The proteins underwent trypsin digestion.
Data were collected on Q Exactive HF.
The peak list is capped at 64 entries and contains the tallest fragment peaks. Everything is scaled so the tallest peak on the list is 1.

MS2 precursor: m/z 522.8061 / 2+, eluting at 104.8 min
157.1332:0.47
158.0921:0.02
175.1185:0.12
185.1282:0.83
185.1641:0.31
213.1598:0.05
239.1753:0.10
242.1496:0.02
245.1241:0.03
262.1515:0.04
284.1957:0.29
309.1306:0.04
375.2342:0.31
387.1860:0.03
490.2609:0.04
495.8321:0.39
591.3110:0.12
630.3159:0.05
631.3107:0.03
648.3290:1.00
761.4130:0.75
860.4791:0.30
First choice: ALVIGTDISR (0.99)
Modified residues: none; Monoisotopic mass: 1043.5975 Da; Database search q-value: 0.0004; Observed mass: 1043.598 Da; Residues whose order the peaks leave open: A1-L2
Peak annotations: 157.1332 (a(2)); 158.0921 (y(1)-NH3); 175.1185 (y(1)); 185.1282 (b(2)); 185.1641 (LV-CO internal); 213.1598 (LV internal); 245.1241 (y(2)-NH3); 262.1515 (y(2)); 284.1957 (b(3)); 375.2342 (y(3)); 387.1860 (IGTD internal); 490.2609 (y(4)); 591.3110 (y(5)); 630.3159 (y(6)-H2O); 648.3290 (y(6)); 761.4130 (y(7)); 860.4791 (y(8))